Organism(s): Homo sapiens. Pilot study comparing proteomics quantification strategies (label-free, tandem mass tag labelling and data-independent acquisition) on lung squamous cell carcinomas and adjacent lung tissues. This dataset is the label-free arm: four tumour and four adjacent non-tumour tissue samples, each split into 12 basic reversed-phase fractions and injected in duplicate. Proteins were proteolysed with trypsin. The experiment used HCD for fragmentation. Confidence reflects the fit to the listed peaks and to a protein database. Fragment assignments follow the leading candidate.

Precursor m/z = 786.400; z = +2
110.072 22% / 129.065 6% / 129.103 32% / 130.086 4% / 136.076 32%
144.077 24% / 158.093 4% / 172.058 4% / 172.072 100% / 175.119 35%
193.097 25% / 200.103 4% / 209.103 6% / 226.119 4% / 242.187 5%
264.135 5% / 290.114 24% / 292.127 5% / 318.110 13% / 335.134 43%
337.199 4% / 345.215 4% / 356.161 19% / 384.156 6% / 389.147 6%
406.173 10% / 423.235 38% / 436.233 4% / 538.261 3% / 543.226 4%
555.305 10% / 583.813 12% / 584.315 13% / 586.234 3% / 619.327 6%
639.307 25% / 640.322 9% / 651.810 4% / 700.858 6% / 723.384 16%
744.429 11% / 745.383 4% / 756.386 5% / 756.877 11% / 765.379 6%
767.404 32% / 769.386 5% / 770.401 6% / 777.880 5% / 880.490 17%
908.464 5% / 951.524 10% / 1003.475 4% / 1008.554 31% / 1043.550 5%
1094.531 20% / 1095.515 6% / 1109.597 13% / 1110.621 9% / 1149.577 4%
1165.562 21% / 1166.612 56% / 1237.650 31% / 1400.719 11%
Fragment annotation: y(1) 175.119, y(3) 423.235, y(4) 538.261, y(5) 639.307, y(6) 767.404, y(7) 880.490, y(8) 951.524, y(9) 1008.554, y(10) 1109.597, y(10)++ 555.305, y(11) 1166.612, y(11)++ 583.813, y(12) 1237.650, y(12)++ 619.327, y(13) 1400.719, y(13)++ 700.858, b(1) 172.072, b(2) 335.134, b(3) 406.173, y(1)-NH3 158.093, y(11)-NH3 1149.577, b(2)-NH3 318.110, b(3)-NH3 389.147, a(1) 144.077, prec-NH3++ 777.880, int(AG) 129.065, int(LK) 242.187, int(YAG) 292.127, imm. Y 136.076, y(11)++ 13C 584.315
Suggested sequence: [+43.0058]-QYAGTGALKTDFTR (prob. 90%)
Mods: carbamylation on the N-terminus; Molecular formula: C68H106N20O23; Calculated mass: 1570.7740 Da; Bond coverage: 12 of 13; Protein's organism: Homo sapiens